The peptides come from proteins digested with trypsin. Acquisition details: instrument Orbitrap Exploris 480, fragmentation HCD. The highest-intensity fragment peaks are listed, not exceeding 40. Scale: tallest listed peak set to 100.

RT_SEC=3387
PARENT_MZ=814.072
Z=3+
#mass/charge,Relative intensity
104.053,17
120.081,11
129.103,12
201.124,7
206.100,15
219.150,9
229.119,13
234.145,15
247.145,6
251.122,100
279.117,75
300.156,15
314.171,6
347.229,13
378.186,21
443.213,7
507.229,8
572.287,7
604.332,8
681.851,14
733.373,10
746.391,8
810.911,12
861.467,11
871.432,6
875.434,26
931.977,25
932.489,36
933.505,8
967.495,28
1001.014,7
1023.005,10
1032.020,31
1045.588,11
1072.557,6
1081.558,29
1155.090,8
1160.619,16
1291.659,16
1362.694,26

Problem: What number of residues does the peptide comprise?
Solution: The peptide has 22 residues.

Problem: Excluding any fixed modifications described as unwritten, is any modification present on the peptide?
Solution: Yes. Mods: oxidation on M11.

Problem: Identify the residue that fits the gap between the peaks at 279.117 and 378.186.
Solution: Gap 99.069: valine (V), residue mass 99.068.

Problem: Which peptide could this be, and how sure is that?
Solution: MFVEALEEIAM(+15.99)DIAKEAADLSK
Certainty: almost certain, 99%

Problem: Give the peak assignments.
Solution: 104.05 (immonium M) | 120.08 (immonium F) | 129.10 (y1-H2O) | 201.12 (int(LS)) | 219.15 (int(FV-CO)) | 229.12 (int(VE)) | 234.15 (y2) | 247.15 (int(FV)) | 251.12 (a2) | 279.12 (b2) | 300.16 (int(VEA)) | 314.17 (int(EAL)) | 347.23 (y3) | 378.19 (b3) | 443.21 (int(EALE)) | 507.23 (b4) | 604.33 (y6) | 733.37 (y7) | 746.39 (y14++) | 810.91 (y15++) | 861.47 (y8) | 875.43 (y16++) | 931.98 (y17++) | 967.50 (y18++) | 1023.01 (y19-H2O++) | 1032.02 (y19++) | 1045.59 (y10) | 1072.56 (y20-H2O++) | 1081.56 (y20++) | 1155.09 (y21++) | 1160.62 (y11)

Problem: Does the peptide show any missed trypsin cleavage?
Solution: 1 skipped, after K15.